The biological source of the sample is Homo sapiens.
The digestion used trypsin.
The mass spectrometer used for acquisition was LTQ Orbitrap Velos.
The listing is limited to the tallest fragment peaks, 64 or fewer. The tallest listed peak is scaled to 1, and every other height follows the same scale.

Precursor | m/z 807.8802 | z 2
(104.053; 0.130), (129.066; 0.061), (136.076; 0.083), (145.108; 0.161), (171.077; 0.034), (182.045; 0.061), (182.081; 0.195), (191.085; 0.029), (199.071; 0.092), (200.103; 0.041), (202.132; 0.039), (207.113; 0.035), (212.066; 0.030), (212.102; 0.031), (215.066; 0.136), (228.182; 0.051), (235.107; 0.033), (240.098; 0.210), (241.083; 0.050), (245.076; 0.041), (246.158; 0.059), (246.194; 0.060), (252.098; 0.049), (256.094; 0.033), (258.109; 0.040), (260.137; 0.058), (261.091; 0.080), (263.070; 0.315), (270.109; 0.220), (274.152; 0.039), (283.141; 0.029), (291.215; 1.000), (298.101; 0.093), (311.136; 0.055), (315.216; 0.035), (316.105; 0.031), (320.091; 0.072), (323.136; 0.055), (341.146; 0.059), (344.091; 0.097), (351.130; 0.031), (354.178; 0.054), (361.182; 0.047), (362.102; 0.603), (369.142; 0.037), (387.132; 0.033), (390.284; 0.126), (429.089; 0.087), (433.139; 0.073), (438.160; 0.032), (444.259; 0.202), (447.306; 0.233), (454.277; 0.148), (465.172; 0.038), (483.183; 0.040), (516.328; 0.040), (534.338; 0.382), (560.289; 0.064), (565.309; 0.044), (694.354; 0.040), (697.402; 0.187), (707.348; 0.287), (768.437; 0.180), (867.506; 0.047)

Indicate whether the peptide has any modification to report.
Yes. What should be reported: acetylation on the N-terminus, oxidation on M3 and an iTRAQ 4-plex tag on K14.

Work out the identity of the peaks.
m/z 104.053: Imm-M
m/z 136.076: Imm-Y
m/z 207.113: int AY-CO
m/z 215.066: b2
m/z 235.107: int AY
m/z 263.070: int DM(ox)
m/z 291.215: y1
m/z 298.101: b3-CH4SO
m/z 344.091: b3-H2O
m/z 362.102: b3
m/z 369.142: b4-CH4SO
m/z 390.284: y2
m/z 433.139: b4
m/z 447.306: y3
m/z 483.183: b5-CH4SO
m/z 516.328: y4-H2O
m/z 534.338: y4
m/z 697.402: y5
m/z 768.437: y6
m/z 867.506: y7

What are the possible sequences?
(ac)-GDM(ox)ANNSVAYSGVK(itraq4) (prob. 99%)

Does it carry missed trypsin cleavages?
No, none.